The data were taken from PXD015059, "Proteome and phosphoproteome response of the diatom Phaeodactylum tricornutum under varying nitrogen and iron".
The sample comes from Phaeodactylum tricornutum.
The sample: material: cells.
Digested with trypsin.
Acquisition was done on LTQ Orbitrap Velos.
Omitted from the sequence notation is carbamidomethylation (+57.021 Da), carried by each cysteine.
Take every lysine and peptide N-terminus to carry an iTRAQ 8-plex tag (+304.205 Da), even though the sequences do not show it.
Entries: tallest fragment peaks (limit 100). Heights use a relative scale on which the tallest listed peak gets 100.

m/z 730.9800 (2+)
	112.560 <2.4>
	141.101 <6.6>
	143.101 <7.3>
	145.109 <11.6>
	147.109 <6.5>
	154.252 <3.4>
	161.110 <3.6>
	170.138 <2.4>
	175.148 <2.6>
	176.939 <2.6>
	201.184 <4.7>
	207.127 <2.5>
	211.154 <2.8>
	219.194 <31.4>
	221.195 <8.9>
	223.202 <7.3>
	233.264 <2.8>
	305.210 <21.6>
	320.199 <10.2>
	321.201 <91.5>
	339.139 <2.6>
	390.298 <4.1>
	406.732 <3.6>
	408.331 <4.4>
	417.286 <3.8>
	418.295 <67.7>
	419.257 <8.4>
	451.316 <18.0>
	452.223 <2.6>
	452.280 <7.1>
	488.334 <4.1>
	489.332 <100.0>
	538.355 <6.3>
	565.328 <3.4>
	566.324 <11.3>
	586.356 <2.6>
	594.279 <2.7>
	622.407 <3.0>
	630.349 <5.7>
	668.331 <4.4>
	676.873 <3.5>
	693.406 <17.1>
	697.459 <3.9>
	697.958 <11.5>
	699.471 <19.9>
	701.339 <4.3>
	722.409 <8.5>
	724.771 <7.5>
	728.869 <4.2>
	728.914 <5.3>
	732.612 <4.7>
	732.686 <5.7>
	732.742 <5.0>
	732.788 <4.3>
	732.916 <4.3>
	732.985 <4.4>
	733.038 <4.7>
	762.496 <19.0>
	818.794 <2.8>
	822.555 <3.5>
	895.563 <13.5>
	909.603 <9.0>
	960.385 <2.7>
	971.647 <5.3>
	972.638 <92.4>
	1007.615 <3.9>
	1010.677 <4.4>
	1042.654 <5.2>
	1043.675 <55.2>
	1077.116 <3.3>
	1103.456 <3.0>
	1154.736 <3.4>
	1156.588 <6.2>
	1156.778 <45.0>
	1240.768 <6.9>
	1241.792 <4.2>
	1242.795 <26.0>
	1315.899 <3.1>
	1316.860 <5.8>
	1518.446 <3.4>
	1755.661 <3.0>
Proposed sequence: LAPLPITK (90%)
Mods: only the fixed ones
Molecular formula: C55[13C]14H121N15[15N]2O16
Calculated monoisotopic mass: 1459.9588 Da
Explained intensity: 43%
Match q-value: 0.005
Protein: ABC transporter domain-containing protein (PTTT1_LOCUS16744, A0A8J9X2W3)
Protein positions: 104-111
Taxon: Phaeodactylum tricornutum
Residues whose order the peaks leave open: P3-L4, P5-I6
Ions assigned: 451.32 = y1; 762.50 = y4; 972.64 = y6; 1043.68 = y7; 418.30 = b1; 489.33 = b2; 699.47 = b4; 909.60 = b6; 390.30 = a1; 305.21 = intact tag